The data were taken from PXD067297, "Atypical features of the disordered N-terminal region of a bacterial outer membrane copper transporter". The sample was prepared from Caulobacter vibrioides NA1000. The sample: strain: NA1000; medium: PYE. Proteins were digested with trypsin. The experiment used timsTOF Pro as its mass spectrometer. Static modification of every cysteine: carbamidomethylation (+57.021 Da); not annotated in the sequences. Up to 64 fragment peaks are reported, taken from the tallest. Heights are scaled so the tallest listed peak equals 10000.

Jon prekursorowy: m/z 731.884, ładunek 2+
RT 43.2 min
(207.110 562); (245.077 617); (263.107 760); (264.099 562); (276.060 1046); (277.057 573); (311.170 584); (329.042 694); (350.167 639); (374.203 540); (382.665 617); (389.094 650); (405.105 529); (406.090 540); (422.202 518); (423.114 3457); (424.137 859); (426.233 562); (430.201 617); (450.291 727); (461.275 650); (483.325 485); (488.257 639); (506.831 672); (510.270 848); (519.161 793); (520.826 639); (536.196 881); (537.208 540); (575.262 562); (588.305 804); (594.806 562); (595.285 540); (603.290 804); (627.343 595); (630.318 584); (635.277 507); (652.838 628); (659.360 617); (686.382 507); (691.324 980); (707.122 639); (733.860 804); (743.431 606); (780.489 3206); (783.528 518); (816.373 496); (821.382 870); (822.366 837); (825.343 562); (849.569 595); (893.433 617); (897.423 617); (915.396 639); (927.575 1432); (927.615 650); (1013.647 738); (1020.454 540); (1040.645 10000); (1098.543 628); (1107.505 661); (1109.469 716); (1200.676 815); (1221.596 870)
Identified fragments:
1040.645 → b10
423.114 → y3
780.489 → b8
927.575 → b9
536.196 → y4
1221.596 → y11
1200.676 → b11
461.275 → int TVFI
520.826 → b10++
245.077 → y2-H2O
405.105 → y3-H2O
483.325 → b5
Assignment: KLIAGPTVFICDE, 99%
Chemical formula: C66H107N15O20S | Calculated monoisotopic mass: 1461.7538 Da | Bond coverage: 6 of 12 | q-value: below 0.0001 | Protein: ATP-dependent Clp protease ATP-binding subunit ClpX (clpX, B8GX14) | Position in protein: 27-39 | Taxon: Caulobacter vibrioides | Specificity: one end was not made by the enzyme